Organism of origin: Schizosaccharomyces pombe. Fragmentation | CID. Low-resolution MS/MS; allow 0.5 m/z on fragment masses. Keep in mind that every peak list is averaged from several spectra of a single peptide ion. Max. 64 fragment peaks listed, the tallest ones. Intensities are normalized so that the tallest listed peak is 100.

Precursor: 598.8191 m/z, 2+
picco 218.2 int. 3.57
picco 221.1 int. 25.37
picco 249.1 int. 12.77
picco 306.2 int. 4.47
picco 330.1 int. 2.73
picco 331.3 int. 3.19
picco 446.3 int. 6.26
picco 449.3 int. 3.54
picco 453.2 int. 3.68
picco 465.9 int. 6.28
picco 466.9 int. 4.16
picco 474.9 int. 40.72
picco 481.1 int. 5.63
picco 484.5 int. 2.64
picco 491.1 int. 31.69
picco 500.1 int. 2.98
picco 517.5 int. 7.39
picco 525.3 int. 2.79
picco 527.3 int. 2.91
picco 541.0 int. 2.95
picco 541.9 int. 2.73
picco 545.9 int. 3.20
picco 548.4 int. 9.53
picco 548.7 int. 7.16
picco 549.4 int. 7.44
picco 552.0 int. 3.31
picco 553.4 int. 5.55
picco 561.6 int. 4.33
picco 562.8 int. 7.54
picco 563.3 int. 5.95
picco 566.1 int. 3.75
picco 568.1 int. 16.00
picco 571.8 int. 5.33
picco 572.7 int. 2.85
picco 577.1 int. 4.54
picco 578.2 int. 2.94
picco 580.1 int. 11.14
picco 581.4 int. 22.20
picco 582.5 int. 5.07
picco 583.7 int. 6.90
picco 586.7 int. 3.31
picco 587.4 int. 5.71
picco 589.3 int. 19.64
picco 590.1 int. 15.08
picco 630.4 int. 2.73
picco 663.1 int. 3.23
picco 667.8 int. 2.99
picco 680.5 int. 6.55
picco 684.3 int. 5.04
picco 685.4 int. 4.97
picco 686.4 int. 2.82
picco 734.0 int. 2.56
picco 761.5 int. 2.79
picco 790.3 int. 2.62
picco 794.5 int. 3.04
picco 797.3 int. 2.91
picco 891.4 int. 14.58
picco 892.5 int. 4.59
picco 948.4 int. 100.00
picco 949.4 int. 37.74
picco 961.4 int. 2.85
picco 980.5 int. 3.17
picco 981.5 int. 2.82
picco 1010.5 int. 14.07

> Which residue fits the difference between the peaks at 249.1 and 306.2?
The gap comes to 57.1. The residue that fits is glycine (G), residue mass 57.0.

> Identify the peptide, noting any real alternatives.
TFGPNYSVIAK (0.99)

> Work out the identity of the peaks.
948.4,y9
474.9,y9++
949.4,y9 isotope
221.1,a2
891.4,y8
249.1,b2
548.4,y10++
892.5,y8 isotope
306.2,b3
218.2,y2
331.3,y3
794.5,y7

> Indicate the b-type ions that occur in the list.
b2 and b3.

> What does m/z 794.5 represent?
The ion y7 accounts for m/z 794.5: the last 7 residues (NYSVIAK), charge 1+.

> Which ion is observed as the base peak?
The m/z 948.4 peak is y9, meaning the last 9 residues (GPNYSVIAK), charge 1+.

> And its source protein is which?
Uncharacterized acyltransferase C1851.02 (SPAC1851.02, Q9US20), residues 119 to 129.